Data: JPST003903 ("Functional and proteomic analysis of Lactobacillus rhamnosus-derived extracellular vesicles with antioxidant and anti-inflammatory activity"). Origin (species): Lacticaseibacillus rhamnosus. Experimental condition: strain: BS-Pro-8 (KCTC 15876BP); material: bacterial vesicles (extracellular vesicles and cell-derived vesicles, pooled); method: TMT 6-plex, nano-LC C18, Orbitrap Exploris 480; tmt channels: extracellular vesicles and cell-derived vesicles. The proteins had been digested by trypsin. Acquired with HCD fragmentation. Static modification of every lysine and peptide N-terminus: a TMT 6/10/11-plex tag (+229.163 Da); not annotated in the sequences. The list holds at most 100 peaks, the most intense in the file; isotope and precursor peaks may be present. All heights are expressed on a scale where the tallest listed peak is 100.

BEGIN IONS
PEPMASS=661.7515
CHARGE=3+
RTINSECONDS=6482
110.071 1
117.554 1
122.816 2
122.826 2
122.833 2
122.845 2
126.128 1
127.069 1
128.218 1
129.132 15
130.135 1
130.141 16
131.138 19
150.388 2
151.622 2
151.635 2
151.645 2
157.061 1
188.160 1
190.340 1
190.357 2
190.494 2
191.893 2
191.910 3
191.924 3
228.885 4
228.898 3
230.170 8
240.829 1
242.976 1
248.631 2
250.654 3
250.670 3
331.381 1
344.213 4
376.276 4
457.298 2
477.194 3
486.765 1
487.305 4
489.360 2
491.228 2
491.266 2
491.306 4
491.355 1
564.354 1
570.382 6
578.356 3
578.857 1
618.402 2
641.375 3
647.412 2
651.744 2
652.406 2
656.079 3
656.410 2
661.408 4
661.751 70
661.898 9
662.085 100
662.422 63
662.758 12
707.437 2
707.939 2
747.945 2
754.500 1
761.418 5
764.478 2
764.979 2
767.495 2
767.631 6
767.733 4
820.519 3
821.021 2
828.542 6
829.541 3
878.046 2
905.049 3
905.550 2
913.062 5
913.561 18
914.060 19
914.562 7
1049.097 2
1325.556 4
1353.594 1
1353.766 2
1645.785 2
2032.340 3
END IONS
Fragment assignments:
| m/z | ion |
|---|---|
| 126.128 | reporter ion |
| 129.132 | reporter ion |
| 130.135 | reporter ion |
| 130.141 | reporter ion |
| 131.138 | reporter ion |
| 230.170 | whole tag |
| 344.213 | b1+ |
| 376.276 | y1+ |
| 457.298 | b2+ |
| 489.360 | y2+ |
| 570.382 | b3+ |
| 578.356 | b9++ |
| 578.857 | b9++ M+1 |
| 618.402 | y3+ |
| 656.079 | parent-NH3+++ |
| 656.410 | parent-NH3+++ M+1 |
| 661.751 | parent+++ |
| 662.085 | parent+++ M+1 |
| 662.422 | parent+++ M+2 |
| 662.758 | parent+++ M+3 |
| 707.437 | y11++ |
| 707.939 | y11++ M+1 |
| 747.945 | b12++ |
| 754.500 | b5+ |
| 820.519 | y13++ |
| 821.021 | y13++ M+1 |
| 828.542 | y5+ |
| 829.541 | y5+ M+1 |
Proposed peptide: NLIIATGSRPIEIK
Assignment confidence: near certain, 99%
PTMs: only the fixed ones
Chemical formula: C84[13C]8H161N21[15N]2O24
Calculated mass: 1982.2294 Da
Mass error: +1.7 ppm
Cleavages seen: 8 of 13
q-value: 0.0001
Observed mass: 1982.233 Da
Order not fixed by the main ion series: I4-A5, T6-R9, P10-I11